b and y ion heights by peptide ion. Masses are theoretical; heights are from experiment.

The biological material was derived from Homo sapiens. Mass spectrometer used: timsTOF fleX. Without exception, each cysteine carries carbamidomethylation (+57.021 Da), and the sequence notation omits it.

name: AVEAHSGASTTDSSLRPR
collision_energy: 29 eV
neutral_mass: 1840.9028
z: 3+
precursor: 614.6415
productMz: [358.214,595.283,624.321,667.837,715.421,736.366,771.885,836.406]
intensity: [67,15,35,100,32,45,46,40]
annotation: ["y6++","b6+","y12++","y13++","y6+","y14++","y15++","y16++"]

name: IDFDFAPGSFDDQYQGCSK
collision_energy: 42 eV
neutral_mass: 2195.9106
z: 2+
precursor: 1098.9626
productMz: [376.187,451.197,491.214,579.255,709.319,742.319,1100.431,1247.500,1488.606]
intensity: [100,50,49,48,55,50,59,42,43]
annotation: ["b3+","y4+","b4+","y5+","b6+","y6+","y9+","y10+","y13+"]

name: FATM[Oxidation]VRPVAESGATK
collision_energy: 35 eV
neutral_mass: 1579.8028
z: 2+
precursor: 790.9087
productMz: [376.219,592.294,663.331,989.524,1118.566,1262.620,1333.657]
intensity: [65,100,54,49,41,55,22]
annotation: ["y4+","y6+","y7+","b9+","b10+","b12+","b13+"]

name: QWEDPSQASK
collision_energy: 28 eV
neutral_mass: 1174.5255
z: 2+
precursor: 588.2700
productMz: [433.241,444.188,520.273,559.215,617.325,732.352,861.395,871.358,942.395,1047.474]
intensity: [7,51,37,83,100,61,94,48,43,29]
annotation: ["y4+","b3+","y5+","b4+","y6+","y7+","y8+","b7+","b8+","y9+"]

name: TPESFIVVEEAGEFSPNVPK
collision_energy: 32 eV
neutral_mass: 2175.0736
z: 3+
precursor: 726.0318
productMz: [701.846,774.403,873.472,1045.531,1131.557,1174.574,1303.616,1402.685]
intensity: [100,69,97,77,84,86,62,86]
annotation: ["y13++","b7+","b8+","y10+","b10+","y11+","y12+","y13+"]

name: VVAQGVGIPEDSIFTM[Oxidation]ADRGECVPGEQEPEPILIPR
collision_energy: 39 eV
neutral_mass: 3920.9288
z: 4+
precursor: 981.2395
productMz: [272.172,354.742,385.256,455.261,467.790,498.340,554.330,596.340,611.351,611.424,708.477,724.435,737.899,837.519,934.572,1001.999,1063.615,1065.557,1095.031,1152.589,1175.046,1191.673,1224.580,1301.617,1366.139,1385.681,1494.689]
intensity: [44,69,26,61,46,42,74,37,30,6,31,95,82,37,100,45,30,7,35,6,67,32,71,38,56,45,25]
annotation: ["y2+","y6++","y3+","b5+","y8++","y4+","b6+","y10++","b7+","y5+","y6+","b8+","y13++","y7+","y8+","b19++","y9+","b11+","b21++","b12+","b22++","y10+","b23++","b25++","b26++","y24++","b28++"]